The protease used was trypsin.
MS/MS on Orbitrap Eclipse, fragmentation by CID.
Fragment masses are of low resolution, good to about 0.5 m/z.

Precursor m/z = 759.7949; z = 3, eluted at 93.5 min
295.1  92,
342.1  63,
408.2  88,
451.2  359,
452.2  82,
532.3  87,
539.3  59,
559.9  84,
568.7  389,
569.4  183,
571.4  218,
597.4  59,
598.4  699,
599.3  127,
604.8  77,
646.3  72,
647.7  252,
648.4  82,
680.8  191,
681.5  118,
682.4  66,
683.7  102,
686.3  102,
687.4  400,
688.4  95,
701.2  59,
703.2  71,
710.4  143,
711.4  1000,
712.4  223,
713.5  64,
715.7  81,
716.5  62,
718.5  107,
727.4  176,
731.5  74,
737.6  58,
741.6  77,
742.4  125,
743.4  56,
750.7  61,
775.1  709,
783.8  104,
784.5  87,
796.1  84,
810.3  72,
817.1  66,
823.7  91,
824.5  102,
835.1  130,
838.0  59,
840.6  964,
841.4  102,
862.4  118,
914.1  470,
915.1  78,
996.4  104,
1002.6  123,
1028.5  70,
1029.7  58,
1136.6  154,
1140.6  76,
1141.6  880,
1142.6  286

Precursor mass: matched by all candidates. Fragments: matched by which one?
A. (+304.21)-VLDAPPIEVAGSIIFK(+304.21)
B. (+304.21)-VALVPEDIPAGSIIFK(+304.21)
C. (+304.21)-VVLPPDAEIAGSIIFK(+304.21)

B
For the b and y ions, the match counts are 6 for A, 11 for B and 7 for C.

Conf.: 99%
Marked peaks: 451.2 is y1 | 452.2 is y1 isotope | 559.9 is y8-H2O++ | 568.7 is y8++ | 571.4 is b8++ | 598.4 is y2 | 599.3 is y2 isotope | 646.3 is b10-H2O++ | 687.4 is b4 | 688.4 is b4 isotope | 711.4 is y3 | 712.4 is y3 isotope | 718.5 is b12-H2O++ | 727.4 is b12++ | 775.1 is b13-H2O++ | 783.8 is b13++ | 784.5 is b5 | 796.1 is y12++ | 824.5 is y4 | 840.6 is b14++ | 914.1 is b15++ | 1028.5 is b7 | 1029.7 is b7 isotope | 1136.6 is y8 | 1141.6 is b8 | 1142.6 is b8 isotope